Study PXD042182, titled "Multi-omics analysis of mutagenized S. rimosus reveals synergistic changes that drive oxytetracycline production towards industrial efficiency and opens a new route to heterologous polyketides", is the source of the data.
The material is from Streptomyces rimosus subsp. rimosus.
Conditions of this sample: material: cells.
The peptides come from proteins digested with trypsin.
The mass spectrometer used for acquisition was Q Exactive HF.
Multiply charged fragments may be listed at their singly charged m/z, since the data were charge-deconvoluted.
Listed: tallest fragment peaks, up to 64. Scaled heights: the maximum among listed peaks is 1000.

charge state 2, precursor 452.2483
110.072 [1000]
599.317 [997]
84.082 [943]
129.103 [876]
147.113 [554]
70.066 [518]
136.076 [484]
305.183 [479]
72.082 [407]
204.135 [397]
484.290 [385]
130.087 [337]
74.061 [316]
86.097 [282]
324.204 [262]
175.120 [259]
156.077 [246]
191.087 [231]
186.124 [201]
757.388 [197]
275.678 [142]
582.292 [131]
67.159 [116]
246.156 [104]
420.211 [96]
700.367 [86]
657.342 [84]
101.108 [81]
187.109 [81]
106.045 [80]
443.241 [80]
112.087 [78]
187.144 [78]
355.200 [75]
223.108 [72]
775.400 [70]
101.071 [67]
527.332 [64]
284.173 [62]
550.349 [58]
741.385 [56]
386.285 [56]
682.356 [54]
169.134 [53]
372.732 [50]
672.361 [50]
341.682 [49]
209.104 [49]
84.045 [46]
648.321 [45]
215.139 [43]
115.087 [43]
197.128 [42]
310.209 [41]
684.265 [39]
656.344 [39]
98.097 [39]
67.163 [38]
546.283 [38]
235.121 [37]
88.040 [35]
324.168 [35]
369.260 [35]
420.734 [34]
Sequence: RVLDDTGK
ID confidence: 99%
Modifications: none; Monoisotopic mass: 902.4821 Da; Error: -0.1 ppm; Matched intensity: 60%; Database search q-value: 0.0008; Species: Streptomyces rimosus; Order not shown by the fragments: R1-V2
What each peak is:
72.08  V immonium
74.06  T immonium
84.08  K-NH3 immonium
86.10  L/I immonium
88.04  D immonium
101.11  K immonium
112.09  R-NH3 immonium
129.10  y1-H2O
130.09  y1-NH3
147.11  y1
186.12  y2-H2O
187.11  y2-NH3
204.14  y2
305.18  y3
341.68  b6-H2O^2
369.26  b3
420.21  y4
443.24  precursor-H2O^2
484.29  b4
582.29  b5-NH3
599.32  b5
648.32  y6
682.36  b6-H2O
700.37  b6
757.39  b7